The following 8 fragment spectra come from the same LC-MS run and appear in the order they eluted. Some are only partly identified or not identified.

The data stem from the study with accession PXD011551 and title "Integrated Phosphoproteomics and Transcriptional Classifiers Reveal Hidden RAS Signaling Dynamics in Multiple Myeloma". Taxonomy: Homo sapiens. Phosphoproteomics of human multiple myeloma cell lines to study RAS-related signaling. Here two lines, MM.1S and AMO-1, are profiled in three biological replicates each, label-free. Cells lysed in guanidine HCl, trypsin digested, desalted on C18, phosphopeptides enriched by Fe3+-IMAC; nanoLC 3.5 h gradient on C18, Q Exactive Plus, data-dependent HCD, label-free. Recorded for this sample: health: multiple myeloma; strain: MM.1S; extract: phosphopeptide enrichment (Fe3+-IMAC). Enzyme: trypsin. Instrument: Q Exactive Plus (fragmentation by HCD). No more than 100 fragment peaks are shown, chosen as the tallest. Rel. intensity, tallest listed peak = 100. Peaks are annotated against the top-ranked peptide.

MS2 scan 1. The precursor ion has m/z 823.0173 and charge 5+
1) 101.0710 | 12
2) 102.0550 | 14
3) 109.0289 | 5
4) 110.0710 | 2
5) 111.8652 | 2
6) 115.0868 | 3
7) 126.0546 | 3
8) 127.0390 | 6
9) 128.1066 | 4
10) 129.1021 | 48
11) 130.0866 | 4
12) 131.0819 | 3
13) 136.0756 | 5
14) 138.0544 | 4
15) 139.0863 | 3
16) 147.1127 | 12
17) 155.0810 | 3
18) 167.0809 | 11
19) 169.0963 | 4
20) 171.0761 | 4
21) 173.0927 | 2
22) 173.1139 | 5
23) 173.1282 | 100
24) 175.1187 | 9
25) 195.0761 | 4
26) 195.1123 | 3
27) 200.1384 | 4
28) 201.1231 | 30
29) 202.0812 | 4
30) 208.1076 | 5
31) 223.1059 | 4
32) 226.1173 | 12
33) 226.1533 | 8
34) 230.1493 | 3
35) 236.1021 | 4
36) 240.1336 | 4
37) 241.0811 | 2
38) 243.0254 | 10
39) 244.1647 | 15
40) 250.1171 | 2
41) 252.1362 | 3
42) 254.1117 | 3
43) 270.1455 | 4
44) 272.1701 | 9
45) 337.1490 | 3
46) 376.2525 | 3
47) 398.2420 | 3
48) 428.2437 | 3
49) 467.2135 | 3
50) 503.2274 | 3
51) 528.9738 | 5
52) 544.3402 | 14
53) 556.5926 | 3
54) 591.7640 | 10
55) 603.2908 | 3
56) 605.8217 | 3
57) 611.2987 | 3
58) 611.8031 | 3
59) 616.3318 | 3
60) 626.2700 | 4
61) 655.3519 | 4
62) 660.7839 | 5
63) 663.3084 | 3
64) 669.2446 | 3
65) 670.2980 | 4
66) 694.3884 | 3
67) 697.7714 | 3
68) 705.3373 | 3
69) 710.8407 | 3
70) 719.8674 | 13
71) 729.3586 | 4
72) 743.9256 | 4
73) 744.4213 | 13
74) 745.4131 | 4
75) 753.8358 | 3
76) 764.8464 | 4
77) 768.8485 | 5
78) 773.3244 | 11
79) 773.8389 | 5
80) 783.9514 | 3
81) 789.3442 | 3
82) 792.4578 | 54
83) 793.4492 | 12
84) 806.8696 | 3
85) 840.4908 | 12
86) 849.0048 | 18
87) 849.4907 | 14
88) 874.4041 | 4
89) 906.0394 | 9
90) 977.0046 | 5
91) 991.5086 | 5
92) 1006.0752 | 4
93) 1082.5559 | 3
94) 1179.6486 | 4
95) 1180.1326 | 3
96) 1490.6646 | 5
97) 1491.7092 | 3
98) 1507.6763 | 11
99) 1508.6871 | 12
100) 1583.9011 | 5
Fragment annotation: no assignments
Suggested sequence: no confident match

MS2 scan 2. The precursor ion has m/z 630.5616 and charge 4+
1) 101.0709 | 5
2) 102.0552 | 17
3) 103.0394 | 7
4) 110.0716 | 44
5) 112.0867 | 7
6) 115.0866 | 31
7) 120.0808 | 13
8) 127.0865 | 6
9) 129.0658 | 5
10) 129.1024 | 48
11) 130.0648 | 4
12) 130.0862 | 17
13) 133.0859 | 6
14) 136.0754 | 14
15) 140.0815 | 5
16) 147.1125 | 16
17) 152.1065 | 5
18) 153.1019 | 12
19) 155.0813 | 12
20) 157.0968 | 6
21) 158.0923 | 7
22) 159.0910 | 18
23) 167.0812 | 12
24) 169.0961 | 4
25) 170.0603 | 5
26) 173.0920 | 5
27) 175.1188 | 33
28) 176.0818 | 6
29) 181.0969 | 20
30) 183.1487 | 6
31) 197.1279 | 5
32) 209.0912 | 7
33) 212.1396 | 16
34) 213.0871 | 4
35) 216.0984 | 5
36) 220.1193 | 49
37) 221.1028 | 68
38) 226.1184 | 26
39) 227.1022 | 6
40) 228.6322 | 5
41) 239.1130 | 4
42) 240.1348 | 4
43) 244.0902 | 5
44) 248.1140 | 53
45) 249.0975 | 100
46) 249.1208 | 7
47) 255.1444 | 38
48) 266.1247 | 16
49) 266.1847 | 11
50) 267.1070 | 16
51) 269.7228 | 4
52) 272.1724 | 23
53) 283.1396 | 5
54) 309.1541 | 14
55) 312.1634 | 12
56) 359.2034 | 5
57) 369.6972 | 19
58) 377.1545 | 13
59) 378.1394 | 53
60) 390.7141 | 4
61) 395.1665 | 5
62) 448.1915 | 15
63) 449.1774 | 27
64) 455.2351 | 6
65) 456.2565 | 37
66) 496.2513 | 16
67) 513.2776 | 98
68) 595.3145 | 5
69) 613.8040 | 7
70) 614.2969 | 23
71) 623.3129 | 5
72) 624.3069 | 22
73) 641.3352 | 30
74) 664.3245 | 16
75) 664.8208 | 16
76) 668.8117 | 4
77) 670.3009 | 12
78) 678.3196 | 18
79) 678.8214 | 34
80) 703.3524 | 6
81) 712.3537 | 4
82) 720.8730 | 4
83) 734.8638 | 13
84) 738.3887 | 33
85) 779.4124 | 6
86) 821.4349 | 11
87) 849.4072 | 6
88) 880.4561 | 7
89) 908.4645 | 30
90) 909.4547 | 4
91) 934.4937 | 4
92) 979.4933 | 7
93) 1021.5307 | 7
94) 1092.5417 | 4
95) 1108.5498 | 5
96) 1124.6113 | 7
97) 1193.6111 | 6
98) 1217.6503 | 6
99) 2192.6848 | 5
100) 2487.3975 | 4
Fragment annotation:
101.07	a1
102.06	immonium E
110.07	immonium H
112.09	immonium R-NH3
127.09	int. GP-CO
155.08	int. GP
158.09	y1-NH3
169.10	int. AP
175.12	y1
216.10	int. NE-CO
220.12	y4-NH3++
226.12	int. PQ
228.63	y4++
239.11	int. HE-CO
244.09	int. NE
248.11	b2-H2O
249.10	b2-NH3
255.14	y2-NH3
266.12	b2
267.11	int. HE
272.17	y2
283.14	int. PQG
312.16	y6-H2O++
359.20	y3
369.70	y7++
377.15	b3-H2O
378.14	b3-NH3
395.17	b3
448.19	b4-H2O
449.18	b4-NH3
456.26	y4
496.25	y5-NH3
513.28	y5
613.80	b11-H3PO4++
624.31	y6-NH3
641.34	y6
678.32	b12-H3PO4++
678.82	b12-H3PO4++ isotope
734.86	b13-H3PO4++
738.39	y7
Suggested sequence: QHEAPS[+79.9663]NRPLNELLTPQGPSPR via the M+1 peak
P(correct): 99%
Other contenders: -

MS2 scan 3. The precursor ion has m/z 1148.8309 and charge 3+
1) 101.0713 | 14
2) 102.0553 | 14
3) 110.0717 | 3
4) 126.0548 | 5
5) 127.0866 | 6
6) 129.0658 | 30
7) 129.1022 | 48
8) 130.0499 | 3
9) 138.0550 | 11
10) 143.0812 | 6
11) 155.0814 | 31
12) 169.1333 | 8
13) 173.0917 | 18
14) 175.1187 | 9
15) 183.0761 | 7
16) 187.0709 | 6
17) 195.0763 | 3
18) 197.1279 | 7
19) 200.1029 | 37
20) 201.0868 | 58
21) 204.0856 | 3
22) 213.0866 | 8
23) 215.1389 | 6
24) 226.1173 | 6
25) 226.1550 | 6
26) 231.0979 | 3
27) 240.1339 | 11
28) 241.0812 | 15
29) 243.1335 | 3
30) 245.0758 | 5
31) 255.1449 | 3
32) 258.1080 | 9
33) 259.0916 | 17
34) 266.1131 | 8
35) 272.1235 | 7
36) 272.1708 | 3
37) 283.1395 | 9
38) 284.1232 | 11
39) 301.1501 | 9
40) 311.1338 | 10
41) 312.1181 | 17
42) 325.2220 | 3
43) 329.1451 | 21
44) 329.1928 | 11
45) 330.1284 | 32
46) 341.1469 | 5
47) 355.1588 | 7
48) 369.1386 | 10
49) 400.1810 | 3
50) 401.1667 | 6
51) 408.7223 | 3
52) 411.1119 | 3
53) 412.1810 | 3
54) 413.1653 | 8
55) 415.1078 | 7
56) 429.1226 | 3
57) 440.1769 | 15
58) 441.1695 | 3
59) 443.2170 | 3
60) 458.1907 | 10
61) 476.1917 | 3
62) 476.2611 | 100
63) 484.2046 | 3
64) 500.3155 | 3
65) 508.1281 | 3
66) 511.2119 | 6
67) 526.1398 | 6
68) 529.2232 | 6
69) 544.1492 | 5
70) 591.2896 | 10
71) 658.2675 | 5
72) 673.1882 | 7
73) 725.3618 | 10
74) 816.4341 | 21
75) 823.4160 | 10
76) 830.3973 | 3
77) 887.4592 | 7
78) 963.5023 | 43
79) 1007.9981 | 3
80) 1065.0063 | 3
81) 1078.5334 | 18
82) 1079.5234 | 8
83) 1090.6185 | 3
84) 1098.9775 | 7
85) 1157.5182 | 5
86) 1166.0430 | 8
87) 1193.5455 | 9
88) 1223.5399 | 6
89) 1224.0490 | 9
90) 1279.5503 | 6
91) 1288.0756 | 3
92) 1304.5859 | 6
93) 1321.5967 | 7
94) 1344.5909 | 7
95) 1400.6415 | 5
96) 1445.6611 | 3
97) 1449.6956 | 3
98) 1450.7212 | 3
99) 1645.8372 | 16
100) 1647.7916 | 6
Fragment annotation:
101.07	a2
102.06	immonium E
127.09	int. GP-CO
129.07	b2
143.08	int. AA
155.08	int. GP
169.13	int. PV-CO
173.09	int. AE-CO
175.12	y1
183.08	int. AE-H2O
197.13	int. PV
200.10	b3
201.09	int. AE
215.14	int. EL-CO
226.16	int. KP
231.10	int. EE-CO
241.08	int. EE-H2O
243.13	int. EL
245.08	int. ED
255.14	y2-NH3
259.09	int. EE
272.12	int. AAE
272.17	y2
301.15	a4
311.13	b4-H2O
312.12	int. AEE-H2O
325.22	int. KPV
329.15	b4
329.19	y3
330.13	int. AEE
401.17	int. AAEE
408.72	y7++
440.18	b5-H2O
458.19	b5
476.26	y4
511.21	b6-H2O
529.22	b6
591.29	y5
658.27	b7
725.36	y12++
816.43	y7
823.42	y14++
887.46	y15++
963.50	y8
1008.00	y17-NH3++
1065.01	y18-H2O++
1078.53	y9
1166.04	y20-H3PO4++
1193.55	y10
1223.54	y21-H3PO4++
1224.05	y21-H3PO4++ isotope
1288.08	y22-H3PO4++
1304.59	y11-NH3
1321.60	y11
1449.70	y12
1645.84	y14
Suggested sequence: GAAEEAELEDS[+79.9663]DDEEKPVKQDDFPKDFGPR via the M+1 peak
P(correct): 99%
Other contenders: -

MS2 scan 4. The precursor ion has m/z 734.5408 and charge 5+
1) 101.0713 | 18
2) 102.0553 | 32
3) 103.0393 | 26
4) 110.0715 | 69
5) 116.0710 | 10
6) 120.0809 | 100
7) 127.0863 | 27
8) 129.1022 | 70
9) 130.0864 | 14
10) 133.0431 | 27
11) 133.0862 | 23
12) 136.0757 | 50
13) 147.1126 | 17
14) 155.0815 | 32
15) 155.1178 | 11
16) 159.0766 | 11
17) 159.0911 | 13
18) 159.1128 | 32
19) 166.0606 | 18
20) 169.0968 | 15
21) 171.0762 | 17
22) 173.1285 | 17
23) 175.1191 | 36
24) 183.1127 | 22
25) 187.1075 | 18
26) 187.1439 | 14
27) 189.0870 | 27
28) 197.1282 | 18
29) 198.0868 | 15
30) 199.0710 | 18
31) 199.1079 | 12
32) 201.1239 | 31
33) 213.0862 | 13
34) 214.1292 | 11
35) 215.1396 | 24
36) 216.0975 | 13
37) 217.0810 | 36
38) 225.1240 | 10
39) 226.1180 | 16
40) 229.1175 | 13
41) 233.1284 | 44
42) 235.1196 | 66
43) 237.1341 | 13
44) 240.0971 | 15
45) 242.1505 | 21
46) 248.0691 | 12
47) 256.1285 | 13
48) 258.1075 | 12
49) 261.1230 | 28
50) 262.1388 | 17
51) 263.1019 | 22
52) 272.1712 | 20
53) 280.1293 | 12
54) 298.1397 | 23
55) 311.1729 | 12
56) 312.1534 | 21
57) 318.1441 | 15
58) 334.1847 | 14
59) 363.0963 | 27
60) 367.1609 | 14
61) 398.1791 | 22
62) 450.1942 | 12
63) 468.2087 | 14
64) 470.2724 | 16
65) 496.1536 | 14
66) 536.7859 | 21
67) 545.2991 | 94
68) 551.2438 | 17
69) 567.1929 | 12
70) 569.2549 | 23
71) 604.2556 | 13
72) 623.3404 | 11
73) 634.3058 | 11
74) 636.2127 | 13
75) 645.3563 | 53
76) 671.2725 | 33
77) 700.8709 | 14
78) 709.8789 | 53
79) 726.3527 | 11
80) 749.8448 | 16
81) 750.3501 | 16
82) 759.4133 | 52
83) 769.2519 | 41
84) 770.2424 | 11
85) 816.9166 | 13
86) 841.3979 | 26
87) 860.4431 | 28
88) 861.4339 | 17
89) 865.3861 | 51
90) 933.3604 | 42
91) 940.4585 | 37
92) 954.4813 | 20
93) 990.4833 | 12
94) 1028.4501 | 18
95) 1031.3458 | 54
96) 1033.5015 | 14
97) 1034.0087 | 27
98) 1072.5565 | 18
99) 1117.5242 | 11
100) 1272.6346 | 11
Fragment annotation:
101.07	immonium Q
110.07	immonium H
129.10	y1-H2O
130.09	y1-NH3
133.04	immonium C(cam)
136.08	immonium Y
147.11	y1
159.09	immonium W
171.08	b2-H2O
187.11	y3-NH3++
189.09	b2
258.11	b3-H3PO4
262.14	y2
749.84	y12++
750.35	y12++ isotope
865.39	y7
1028.45	y8
Suggested sequence: TSS[+79.9663]LDTITGPYLTGQWPRDPHVHYPSC[+57.0215]MKDK via the M+1 peak
P(correct): 15%
Other contenders: TSSLDTITGPY[+79.9663]LTGQWPRDPHVHYPSC[+57.0215]MKDK via the M+1 peak, 15%; TSSLDT[+79.9663]ITGPYLTGQWPRDPHVHYPSC[+57.0215]MKDK via the M+1 peak, 10%; TSSLDTITGPYLT[+79.9663]GQWPRDPHVHYPSC[+57.0215]MKDK via the M+1 peak, 5%
Localization is not certain.

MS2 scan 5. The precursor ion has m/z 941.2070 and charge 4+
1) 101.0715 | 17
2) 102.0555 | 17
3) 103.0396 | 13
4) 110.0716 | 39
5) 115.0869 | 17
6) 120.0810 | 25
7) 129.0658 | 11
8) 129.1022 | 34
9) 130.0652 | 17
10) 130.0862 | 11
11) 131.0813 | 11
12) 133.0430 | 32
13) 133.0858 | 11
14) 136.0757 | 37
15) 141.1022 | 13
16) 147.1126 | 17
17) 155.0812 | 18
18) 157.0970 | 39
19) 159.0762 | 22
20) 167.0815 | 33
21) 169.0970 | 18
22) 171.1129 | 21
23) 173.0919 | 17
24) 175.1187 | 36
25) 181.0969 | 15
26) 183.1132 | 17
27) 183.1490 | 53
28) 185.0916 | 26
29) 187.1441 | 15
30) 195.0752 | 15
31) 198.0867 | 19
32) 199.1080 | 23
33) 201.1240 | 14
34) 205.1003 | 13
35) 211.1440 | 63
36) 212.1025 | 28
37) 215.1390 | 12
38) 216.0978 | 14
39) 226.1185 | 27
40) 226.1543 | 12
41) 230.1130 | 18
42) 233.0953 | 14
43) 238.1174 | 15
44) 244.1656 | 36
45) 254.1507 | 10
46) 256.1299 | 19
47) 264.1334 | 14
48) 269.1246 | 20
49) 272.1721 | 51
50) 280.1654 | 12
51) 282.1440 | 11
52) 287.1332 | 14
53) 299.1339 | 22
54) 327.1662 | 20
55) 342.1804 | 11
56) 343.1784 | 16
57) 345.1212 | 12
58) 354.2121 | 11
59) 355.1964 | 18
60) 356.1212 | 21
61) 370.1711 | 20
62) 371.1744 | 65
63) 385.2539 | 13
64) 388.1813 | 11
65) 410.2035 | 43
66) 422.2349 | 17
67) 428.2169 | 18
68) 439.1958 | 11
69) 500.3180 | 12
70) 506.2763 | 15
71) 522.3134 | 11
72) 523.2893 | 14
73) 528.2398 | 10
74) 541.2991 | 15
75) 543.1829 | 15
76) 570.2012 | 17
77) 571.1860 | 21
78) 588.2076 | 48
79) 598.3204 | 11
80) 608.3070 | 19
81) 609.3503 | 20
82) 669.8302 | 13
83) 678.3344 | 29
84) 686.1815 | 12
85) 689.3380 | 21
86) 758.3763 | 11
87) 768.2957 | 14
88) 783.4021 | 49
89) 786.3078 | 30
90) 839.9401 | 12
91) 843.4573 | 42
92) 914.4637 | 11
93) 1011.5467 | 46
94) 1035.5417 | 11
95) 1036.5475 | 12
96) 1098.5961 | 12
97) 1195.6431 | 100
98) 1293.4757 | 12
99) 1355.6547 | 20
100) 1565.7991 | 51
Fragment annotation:
110.07	immonium H
133.04	immonium C(cam)
175.12	y1
198.09	int. GAS-H2O
205.10	a2
212.10	int. TGA-H2O
216.10	int. GAS
230.11	int. TGA
233.10	b2
238.12	int. PTG-H2O
256.13	int. PTG
264.13	int. PSP-H2O
269.12	int. GNP
272.17	y2
282.14	int. PSP
287.13	int. GASA
327.17	int. PTGA
345.12	int. C[+57.0215]PS
370.17	int. GNPT
371.17	int. PLC[+57.0215]
385.25	y3
410.20	int. NPTP
422.23	y7++
428.22	int. PTGAT
506.28	y9++
522.31	y4
541.30	int. PTGATI
588.21	b6-H3PO4
598.32	y11++
609.35	y5
678.33	y12++
686.18	b6
783.40	y14++
786.31	b8-H3PO4
839.94	y15++
843.46	y7
1011.55	y9
1195.64	y11
1293.48	b13-H2O
1355.65	y12
1565.80	y14
Suggested sequence: TMS[+79.9663]DGNPTPTGATIISATGASALPLC[+57.0215]PSPAPHSHLPR via the M+1 peak
P(correct): 80%
Other contenders: -

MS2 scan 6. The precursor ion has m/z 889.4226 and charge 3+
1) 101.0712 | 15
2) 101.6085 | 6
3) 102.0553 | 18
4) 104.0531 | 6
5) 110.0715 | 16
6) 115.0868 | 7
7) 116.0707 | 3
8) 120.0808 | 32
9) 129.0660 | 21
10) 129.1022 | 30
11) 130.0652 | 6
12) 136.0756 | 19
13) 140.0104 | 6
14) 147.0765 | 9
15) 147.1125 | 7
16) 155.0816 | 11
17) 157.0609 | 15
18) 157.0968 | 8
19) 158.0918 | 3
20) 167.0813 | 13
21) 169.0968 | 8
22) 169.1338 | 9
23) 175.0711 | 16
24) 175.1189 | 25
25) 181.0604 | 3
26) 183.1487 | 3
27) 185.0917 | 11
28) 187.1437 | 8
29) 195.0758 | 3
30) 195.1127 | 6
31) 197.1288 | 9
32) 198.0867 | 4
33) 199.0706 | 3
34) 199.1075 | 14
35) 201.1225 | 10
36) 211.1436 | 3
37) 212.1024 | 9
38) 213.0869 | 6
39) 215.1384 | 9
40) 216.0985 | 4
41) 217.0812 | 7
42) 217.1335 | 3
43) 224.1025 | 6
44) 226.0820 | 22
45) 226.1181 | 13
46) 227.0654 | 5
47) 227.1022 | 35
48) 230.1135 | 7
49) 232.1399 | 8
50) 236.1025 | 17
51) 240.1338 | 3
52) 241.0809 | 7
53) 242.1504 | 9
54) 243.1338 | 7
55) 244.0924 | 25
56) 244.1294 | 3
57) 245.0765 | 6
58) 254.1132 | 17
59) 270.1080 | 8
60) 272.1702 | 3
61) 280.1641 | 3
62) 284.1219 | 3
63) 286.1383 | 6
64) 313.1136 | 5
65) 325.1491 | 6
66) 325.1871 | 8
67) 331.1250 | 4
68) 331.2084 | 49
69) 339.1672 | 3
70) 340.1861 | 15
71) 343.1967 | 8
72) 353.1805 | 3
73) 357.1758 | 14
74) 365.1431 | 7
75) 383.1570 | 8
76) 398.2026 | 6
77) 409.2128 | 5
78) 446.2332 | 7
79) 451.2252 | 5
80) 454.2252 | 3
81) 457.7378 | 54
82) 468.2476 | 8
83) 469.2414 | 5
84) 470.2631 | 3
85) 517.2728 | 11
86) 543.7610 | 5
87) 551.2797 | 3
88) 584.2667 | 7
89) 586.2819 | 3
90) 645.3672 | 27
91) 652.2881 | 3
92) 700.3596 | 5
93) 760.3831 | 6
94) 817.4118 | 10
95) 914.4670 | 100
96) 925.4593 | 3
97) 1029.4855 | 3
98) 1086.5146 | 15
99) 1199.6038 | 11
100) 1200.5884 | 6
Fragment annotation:
101.07	immonium Q
102.06	immonium E
147.08	a2
157.06	b2-H2O
158.09	y1-NH3
175.07	b2
175.12	y1
232.14	y2
244.09	b3-H2O
270.11	int. GDP
286.14	int. LGD
325.19	int. LQT-H2O
331.13	b4-H3PO4
331.21	y3
340.19	int. PEL
343.20	int. LQT
357.18	int. LQD
398.20	int. PGDK
409.21	y8++
446.23	y4
457.74	y9++
468.25	int. PELQ
469.24	int. PGDKA
470.26	int. LQDI
517.27	y5
543.76	y11++
584.27	int. PGDKAD
645.37	y6
817.41	y8
914.47	y9
1029.49	y10
1086.51	y11
1199.60	y12
Suggested sequence: SSSS[+79.9663]PELQTLQDILGDPGDKADVGR via the M+1 peak
P(correct): 55%
Other contenders: SSSSPELQT[+79.9663]LQDILGDPGDKADVGR via the M+1 peak, 20%; SSS[+79.9663]SPELQTLQDILGDPGDKADVGR via the M+1 peak, 15%
Localization is not certain.

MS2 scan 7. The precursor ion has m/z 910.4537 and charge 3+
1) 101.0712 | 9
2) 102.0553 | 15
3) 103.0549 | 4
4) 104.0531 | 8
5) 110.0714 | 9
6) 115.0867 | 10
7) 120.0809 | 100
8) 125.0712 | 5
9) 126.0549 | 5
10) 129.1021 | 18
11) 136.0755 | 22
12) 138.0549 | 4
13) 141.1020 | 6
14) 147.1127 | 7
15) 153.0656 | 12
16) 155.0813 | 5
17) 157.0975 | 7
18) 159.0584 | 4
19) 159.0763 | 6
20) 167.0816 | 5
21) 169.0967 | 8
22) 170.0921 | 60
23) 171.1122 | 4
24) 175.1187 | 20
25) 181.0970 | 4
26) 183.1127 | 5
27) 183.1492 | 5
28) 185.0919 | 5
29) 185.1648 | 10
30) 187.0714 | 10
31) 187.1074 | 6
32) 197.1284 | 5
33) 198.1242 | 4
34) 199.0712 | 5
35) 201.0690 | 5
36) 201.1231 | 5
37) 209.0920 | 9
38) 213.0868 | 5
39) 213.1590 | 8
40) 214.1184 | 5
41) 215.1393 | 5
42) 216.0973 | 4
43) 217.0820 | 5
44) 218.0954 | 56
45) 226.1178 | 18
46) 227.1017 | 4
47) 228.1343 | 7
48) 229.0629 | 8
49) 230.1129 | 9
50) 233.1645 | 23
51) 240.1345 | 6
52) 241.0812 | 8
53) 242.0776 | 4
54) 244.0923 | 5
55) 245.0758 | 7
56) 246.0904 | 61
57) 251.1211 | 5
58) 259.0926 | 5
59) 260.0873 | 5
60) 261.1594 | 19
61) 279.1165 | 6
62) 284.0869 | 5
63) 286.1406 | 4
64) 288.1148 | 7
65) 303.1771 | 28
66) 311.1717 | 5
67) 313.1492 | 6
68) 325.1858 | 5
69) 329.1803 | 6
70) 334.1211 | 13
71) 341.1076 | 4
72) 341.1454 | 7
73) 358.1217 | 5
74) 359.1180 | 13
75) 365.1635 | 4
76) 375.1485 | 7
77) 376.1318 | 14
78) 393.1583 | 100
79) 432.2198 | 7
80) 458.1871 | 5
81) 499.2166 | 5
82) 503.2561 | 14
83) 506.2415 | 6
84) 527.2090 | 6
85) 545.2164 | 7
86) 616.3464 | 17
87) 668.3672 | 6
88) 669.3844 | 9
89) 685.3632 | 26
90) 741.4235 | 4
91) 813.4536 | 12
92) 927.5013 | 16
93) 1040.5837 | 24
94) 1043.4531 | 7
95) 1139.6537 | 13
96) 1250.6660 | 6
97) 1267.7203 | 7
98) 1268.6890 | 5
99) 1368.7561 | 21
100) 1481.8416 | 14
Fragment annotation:
101.07	immonium Q
102.06	immonium E
104.05	immonium M
120.08	immonium F
129.10	int. VG-CO
157.10	int. VG
159.08	int. GE-CO
169.10	int. SV-H2O
175.12	y1
185.16	int. LV-CO
187.07	int. GE
187.11	int. SV
197.13	int. IT-H2O
213.16	int. LV
215.14	int. IT
218.10	a2
228.13	int. QV
229.06	b2-NH3
230.11	int. TQ
233.16	int. FL-CO
242.08	int. GDS-H2O
244.09	int. GEG
246.09	b2
251.12	int. MF-CO
260.09	int. GDS
261.16	int. FL
279.12	int. MF
286.14	int. VGE
303.18	y2
311.17	int. TQV-H2O
329.18	int. TQV
359.12	int. GEGD
365.16	a3
375.15	b3-H2O
376.13	b3-NH3
393.16	b3
432.22	y3
503.26	y4
506.24	b4
616.35	y5
685.36	y6-H3PO4
741.42	y13-H3PO4++
813.45	y7-H3PO4
927.50	y8-H3PO4
1040.58	y9-H3PO4
1139.65	y10-H3PO4
1267.72	y11-H3PO4
1368.76	y12-H3PO4
1481.84	y13-H3PO4
Suggested sequence: NMFLVGEGDSVITQVLNKS[+79.9663]LAEQR via the M+1 peak
P(correct): 98%
Other contenders: -

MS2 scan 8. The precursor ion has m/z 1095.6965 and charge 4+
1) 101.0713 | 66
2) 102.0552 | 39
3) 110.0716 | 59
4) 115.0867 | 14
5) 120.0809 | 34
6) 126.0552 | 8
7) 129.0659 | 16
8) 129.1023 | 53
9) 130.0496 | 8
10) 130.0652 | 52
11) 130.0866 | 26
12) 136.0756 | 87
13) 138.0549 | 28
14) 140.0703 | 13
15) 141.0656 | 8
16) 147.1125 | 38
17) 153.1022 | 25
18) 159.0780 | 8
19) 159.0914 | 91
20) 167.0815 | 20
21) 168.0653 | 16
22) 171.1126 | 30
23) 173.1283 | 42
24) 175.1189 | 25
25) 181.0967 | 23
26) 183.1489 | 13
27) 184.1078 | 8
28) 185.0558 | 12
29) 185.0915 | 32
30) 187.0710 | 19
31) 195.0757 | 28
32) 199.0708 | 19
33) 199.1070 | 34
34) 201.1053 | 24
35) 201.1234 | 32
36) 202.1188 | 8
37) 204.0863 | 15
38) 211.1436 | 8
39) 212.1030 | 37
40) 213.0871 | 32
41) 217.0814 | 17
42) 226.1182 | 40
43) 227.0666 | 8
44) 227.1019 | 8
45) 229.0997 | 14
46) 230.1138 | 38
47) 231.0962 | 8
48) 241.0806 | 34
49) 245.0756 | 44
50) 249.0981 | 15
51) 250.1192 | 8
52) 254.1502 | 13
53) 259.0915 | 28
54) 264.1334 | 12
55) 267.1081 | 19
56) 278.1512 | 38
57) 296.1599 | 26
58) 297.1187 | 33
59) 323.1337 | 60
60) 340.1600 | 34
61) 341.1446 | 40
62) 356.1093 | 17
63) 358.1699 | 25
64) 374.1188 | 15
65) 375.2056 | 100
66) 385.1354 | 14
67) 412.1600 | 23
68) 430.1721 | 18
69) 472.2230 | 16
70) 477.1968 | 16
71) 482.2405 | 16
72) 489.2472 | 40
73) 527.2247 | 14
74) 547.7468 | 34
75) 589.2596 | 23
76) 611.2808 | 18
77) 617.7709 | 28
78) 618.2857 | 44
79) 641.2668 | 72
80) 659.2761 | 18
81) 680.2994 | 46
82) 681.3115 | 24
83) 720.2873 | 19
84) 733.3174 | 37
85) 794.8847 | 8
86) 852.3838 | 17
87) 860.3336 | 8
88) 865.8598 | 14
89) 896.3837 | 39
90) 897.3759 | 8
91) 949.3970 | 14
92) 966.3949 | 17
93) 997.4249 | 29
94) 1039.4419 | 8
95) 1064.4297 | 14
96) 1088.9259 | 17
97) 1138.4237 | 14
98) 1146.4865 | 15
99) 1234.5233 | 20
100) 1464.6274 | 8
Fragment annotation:
101.07	a1
102.06	immonium E
110.07	immonium H
129.10	y1-H2O
130.09	y1-NH3
136.08	immonium Y
147.11	y1
159.09	immonium W
171.11	int. LG
173.13	int. SL-CO
181.10	int. PT-H2O
187.07	int. DA
199.11	int. PT
201.11	int. PM-CO
201.12	int. SL
202.12	a2
212.10	b2-H2O
213.09	b2-NH3
217.08	int. DE-CO
227.07	int. DE-H2O
229.10	int. PM
230.11	b2
245.08	int. DE
249.10	int. EH-H2O
267.11	int. EH
278.15	y2
296.16	int. PPT
340.16	b3-H2O
341.14	b3-NH3
358.17	b3
375.21	y3
385.14	int. PGDD
430.17	int. QWD
472.22	y4-NH3
477.20	int. PTYD
482.24	int. PPTW
489.25	y4
527.22	b4-NH3
547.75	y9++
589.26	y10-H3PO4++
611.28	int. PPTWE
617.77	y11-H3PO4++
618.29	y5
641.27	b5-H2O
659.28	b5
733.32	y6
896.38	y7
897.38	y16-H3PO4++
997.42	y8
1234.52	y11-H3PO4
Suggested sequence: QTQWDPPTWES[+79.9663]PGDDASLEHEAEMDLGT[+79.9663]PTYDENPMK via the M+2 peak
P(correct): 60%
Other contenders: QTQWDPPTWESPGDDAS[+79.9663]LEHEAEMDLGT[+79.9663]PTYDENPMK via the M+2 peak, 10%; QTQWDPPT[+79.9663]WESPGDDASLEHEAEMDLGT[+79.9663]PTYDENPMK via the M+2 peak, 10%; QTQWDPPTWES[+79.9663]PGDDAS[+79.9663]LEHEAEMDLGTPTYDENPMK via the M+2 peak, 5%
Localization is not certain.